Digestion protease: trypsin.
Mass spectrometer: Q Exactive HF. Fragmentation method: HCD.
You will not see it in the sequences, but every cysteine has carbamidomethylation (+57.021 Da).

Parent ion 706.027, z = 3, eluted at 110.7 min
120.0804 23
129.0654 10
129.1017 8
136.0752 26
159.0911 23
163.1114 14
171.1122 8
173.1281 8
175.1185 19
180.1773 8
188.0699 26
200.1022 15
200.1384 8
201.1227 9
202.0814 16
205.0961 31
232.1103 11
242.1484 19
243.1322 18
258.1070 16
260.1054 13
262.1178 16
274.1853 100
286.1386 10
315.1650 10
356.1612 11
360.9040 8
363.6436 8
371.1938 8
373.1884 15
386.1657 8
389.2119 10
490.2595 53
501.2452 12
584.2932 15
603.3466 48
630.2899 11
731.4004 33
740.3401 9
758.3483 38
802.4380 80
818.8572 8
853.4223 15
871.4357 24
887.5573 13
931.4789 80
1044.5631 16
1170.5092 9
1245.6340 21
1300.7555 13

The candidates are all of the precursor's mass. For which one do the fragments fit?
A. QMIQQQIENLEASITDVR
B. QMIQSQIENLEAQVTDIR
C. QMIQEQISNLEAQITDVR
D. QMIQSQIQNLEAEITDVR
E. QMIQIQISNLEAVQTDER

QMIQEQISNLEAQITDVR (C). The b and y ion matches total 8 for A, 9 for B, 16 for C, 8 for D and 4 for E.

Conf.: 99%
Fragment ions: 173.1281 IS-CO internal; 175.1185 y1; 200.1022 AQ internal; 201.1227 IS internal; 202.0814 SN internal; 232.1103 a2; 242.1484 IQ internal; 243.1322 LE internal; 258.1070 QE internal; 260.1054 b2; 274.1853 y2; 315.1650 ISN internal; 356.1612 b3-NH3; 371.1938 IQE internal; 373.1884 b3; 386.1657 QEQ internal; 389.2119 y3; 490.2595 y4; 501.2452 b4; 603.3466 y5; 630.2899 b5; 731.4004 y6; 740.3401 b6-H2O; 758.3483 b6; 802.4380 y7; 853.4223 b7-H2O; 871.4357 b7; 931.4789 y8; 1044.5631 y9; 1245.6340 y11